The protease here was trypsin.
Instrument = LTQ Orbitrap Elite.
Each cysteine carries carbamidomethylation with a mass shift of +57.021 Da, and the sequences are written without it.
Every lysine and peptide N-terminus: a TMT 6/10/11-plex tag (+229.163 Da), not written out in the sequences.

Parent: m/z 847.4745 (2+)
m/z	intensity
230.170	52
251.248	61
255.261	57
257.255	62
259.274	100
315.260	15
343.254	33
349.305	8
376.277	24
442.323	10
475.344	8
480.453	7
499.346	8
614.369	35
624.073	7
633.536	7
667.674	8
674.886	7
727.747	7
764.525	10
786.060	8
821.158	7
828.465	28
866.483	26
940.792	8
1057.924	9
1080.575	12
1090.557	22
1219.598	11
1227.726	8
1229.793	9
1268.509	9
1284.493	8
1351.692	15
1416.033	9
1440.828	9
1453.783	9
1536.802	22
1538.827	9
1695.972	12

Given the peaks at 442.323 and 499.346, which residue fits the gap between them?
Gap 57.023: glycine (G), residue mass 57.021.

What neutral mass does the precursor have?
1692.934 Da, the result of (m/z minus 1.00728) times 2.

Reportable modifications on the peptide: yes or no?
No, none to report.

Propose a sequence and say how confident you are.
1. LVGDVDFDEVK, probability 0.99

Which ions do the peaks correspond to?
230.17	tag ion
315.26	a1
343.25	b1
376.28	y1
442.32	b2
475.34	y2
499.35	b3
614.37	b4
828.47	b6
866.48	y5
1080.58	y7
1090.56	b8
1219.60	b9
1351.69	y10

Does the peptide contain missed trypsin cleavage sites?
No missed sites.